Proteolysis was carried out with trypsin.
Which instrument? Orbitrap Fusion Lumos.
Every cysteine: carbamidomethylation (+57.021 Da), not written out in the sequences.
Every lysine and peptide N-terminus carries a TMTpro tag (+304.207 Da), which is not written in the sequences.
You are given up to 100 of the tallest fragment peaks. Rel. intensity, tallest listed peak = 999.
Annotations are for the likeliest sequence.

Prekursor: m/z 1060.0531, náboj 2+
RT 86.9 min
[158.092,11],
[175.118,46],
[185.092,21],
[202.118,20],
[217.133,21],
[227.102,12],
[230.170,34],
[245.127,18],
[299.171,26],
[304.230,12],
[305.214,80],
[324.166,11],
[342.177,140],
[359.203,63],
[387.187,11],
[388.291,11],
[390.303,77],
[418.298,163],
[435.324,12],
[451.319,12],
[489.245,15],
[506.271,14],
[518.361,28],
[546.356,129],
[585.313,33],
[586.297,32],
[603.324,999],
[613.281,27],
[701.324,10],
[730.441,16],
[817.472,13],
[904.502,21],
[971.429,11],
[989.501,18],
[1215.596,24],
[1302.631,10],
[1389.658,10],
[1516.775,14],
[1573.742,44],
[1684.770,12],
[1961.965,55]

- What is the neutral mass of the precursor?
  2118.092 Da, obtained as 2 × (m/z − 1.00728).

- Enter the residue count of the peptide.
  It has 17 residues.

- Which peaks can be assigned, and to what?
  y1 175.12 | y3 359.20 | y4 506.27 | y5 603.32 | y9 989.50 | y11 1215.60 | y12 1302.63 | y13 1389.66 | y15 1573.74 | b1 418.30 | b2 546.36 | b4 730.44 | b5 817.47 | b6 904.50 | b12 1516.78 | y1-NH3 158.09 | y2-NH3 245.13 | y3-NH3 342.18 | y4-NH3 489.25 | y5-H2O 585.31 | y5-NH3 586.30 | y6-NH3 701.32 | y16-NH3 1684.77 | a1 390.30 | a2 518.36 | internal-PS 185.09 | internal-PE 227.10 | internal-TGLD 387.19 | internal-PETGLD 613.28 | intact tag 305.21

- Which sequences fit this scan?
  LQPSSSPETGLDPFPSR (0.99)